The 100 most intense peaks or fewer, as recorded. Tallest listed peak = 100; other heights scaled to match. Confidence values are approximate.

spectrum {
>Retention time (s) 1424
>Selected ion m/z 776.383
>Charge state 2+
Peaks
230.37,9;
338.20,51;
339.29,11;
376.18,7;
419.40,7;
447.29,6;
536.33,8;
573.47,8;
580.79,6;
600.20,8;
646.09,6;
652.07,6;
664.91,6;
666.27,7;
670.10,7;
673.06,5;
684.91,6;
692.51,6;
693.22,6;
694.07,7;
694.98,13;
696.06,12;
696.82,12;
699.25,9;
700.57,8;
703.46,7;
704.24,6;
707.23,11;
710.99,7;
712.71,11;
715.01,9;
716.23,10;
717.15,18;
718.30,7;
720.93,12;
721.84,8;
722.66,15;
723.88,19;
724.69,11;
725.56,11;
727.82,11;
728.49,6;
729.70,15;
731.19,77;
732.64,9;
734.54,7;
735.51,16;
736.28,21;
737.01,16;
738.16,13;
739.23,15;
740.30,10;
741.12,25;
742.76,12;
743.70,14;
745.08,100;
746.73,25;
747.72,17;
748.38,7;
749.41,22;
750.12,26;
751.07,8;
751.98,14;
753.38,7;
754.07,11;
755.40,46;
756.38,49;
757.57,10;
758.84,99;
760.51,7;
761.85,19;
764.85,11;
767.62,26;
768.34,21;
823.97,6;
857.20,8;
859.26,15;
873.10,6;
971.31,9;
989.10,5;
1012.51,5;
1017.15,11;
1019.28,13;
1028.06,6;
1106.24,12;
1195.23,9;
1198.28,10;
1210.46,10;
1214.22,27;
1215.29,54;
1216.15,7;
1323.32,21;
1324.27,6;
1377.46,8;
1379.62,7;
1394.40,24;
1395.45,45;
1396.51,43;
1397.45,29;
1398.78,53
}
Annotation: y2+ 338.20, b3+ 600.20, y5-NH3+ 693.22, a4+ 700.57, b4+ 728.49, p-H2O++ 767.62, b6+ 971.31, b9+ 1377.46
Peptide candidates: {"[+229.1629]-IQEQNEQDYR": 0.50}

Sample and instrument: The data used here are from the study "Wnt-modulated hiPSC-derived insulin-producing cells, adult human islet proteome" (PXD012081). The sample was sourced from Homo sapiens. Experimental condition: run type: fraction series; material: hiPSC-derived pancreatic endocrine cells and adult pancreatic islets (mixed in TMT pool); extract: basic pH reversed-phase peptide fraction. enzyme=trypsin. Spectra were acquired by CID fragmentation; the instrument was Orbitrap Fusion. The fragment scans are low resolution (about ±0.5 m/z).